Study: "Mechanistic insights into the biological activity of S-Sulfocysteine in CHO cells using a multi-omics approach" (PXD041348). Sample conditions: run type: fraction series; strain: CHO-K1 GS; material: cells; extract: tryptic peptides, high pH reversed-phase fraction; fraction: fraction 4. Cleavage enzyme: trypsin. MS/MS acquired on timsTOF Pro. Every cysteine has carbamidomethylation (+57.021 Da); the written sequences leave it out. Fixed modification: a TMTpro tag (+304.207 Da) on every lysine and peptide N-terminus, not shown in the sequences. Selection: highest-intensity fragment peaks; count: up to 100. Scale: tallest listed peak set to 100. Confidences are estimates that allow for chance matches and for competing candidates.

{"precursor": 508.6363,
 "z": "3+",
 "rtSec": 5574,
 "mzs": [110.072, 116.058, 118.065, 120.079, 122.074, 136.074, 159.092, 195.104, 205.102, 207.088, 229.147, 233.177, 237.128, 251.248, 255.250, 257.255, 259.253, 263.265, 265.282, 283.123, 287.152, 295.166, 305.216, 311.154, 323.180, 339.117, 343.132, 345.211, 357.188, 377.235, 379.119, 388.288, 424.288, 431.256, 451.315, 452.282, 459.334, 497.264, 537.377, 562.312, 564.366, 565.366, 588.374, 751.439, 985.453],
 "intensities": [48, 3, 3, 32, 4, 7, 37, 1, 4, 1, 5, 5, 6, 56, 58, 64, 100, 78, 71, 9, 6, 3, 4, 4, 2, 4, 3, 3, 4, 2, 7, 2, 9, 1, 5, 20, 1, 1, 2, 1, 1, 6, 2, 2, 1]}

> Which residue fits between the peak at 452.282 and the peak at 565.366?
A difference of 113.084 is observed; it matches leucine or isoleucine (L/I), residue mass 113.084.

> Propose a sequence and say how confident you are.
FIWANHK (probable, 95%)

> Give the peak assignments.
110.072 is immonium H, 120.079 is immonium F, 159.092 is immonium W, 424.288 is a1, 451.315 is y1, 452.282 is b1, 537.377 is a2, 565.366 is b2, 588.374 is y2, 751.439 is b3

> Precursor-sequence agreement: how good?
Calculated m/z: 508.6375; error: -2.3 ppm.

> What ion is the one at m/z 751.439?
The peak at m/z 751.439 belongs to b3, i.e. the first 3 residues (FIW), charge 1+.

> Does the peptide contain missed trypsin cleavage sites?
Missed sites: 0.

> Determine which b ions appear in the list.
b1, b2 and b3.